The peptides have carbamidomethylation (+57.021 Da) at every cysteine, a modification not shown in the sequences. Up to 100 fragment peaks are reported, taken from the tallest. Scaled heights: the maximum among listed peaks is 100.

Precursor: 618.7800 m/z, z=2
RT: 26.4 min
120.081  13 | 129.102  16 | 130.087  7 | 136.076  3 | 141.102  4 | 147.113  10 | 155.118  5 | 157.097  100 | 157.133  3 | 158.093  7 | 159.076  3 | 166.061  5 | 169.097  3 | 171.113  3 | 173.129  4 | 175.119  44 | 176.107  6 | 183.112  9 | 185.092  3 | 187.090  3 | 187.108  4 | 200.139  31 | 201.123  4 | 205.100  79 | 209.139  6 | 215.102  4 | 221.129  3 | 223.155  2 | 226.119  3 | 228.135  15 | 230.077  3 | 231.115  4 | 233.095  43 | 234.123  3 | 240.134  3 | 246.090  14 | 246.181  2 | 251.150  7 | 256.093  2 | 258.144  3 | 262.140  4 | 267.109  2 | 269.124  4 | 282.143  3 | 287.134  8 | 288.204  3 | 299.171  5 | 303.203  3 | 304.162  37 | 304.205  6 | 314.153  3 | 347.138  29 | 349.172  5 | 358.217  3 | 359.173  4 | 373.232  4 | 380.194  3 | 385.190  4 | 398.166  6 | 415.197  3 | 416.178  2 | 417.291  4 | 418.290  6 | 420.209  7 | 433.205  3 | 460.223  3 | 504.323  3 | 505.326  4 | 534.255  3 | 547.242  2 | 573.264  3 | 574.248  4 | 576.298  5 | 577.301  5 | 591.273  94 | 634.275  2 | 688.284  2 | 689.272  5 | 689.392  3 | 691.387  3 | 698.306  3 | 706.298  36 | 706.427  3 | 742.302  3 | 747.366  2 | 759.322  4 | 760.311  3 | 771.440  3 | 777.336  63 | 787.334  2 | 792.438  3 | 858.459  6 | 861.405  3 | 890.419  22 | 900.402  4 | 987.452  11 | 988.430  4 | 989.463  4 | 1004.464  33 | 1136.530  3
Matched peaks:
- 158.093: y1-17
- 159.076: GT internal
- 175.119: y1
- 200.139: NL-28 internal
- 205.100: a2
- 228.135: NL internal
- 233.095: b2
- 246.090: MN internal
- 287.134: y2-17
- 299.171: NLA internal
- 304.162: y2
- 347.138: b3
- 359.173: MNL internal
- 415.197: y3-18
- 416.178: y3-17
- 433.205: y3
- 460.223: b4
- 534.255: y4
- 573.264: y5-18
- 574.248: y5-17
- 591.273: y5
- 688.284: y6-18
- 689.272: y6-17
- 706.298: y6
- 759.322: y7-18
- 760.311: y7-17
- 777.336: y7
- 787.334: b8-17
- 890.419: y8
- 1004.464: y9
Peptide: TMNLAN(+0.98)GTEER [secure]
Modifications: deamidation on N6; Molecular formula: C48H81N15O21S; Calculated monoisotopic mass: 1235.5452 Da; Protein match: Aerobic respiration control protein ArcA (arcA, B4EY55); Position in protein: 121-131; Protein's organism: Proteus mirabilis; Stretches of unproven order: T1-M2

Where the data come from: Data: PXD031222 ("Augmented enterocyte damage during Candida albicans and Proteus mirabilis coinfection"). Species in the dataset: Candida albicans and Proteus mirabilis HI4320. The proteins were cleaved with trypsin. Instrument | Q Exactive HF.